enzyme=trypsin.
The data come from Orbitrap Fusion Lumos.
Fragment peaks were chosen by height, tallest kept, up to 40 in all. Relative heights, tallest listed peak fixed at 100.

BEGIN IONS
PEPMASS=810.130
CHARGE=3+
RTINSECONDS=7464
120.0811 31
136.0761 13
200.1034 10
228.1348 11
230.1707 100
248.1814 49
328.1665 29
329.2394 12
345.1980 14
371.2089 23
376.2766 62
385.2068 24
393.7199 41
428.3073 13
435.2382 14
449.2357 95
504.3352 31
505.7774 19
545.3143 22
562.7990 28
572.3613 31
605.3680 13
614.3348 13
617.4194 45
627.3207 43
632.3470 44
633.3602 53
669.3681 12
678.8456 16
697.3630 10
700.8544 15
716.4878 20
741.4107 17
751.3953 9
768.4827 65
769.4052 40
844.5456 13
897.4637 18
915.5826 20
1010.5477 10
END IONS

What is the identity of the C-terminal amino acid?
K = lysine.

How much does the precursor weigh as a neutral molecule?
From (m/z − 1.00728) × 3 we get 2427.368 Da.

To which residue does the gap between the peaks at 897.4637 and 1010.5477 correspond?
Measured gap 113.0840 versus residue mass 113.0841: a match to leucine or isoleucine (L/I).

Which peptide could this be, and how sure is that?
[TMT6plex]-DLSSHQLNEFLAQVLQK[TMT6plex]
Confidence in the match: 0.99
Other contenders: nothing close

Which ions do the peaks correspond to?
230.1707 cleaved tag
449.2357 b6++
376.2766 y1
617.4194 y3
632.3470 b4
627.3207 b9++
769.4052 b5
120.0811 immonium F
504.3352 y2
562.7990 b8++
385.2068 b5++
545.3143 b3
716.4878 y4
915.5826 y6
505.7774 b7++
897.4637 b6
741.4107 a5
700.8544 b10++
345.1980 b1
614.3348 b4-H2O
844.5456 y5
228.1348 int. LN
200.1034 int. AQ
1010.5477 b7
751.3953 b5-H2O

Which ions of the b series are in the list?
b1, b3, b4, b5, b6, b7, b8, b9 and b10.

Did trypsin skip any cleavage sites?
No, none.

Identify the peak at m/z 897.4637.
Assignment for m/z 897.4637: b6, i.e. the first 6 residues (DLSSHQ), charge 1+.

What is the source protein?
Leukotriene A-4 hydrolase (Lta4h, P24527), residues 494 to 510.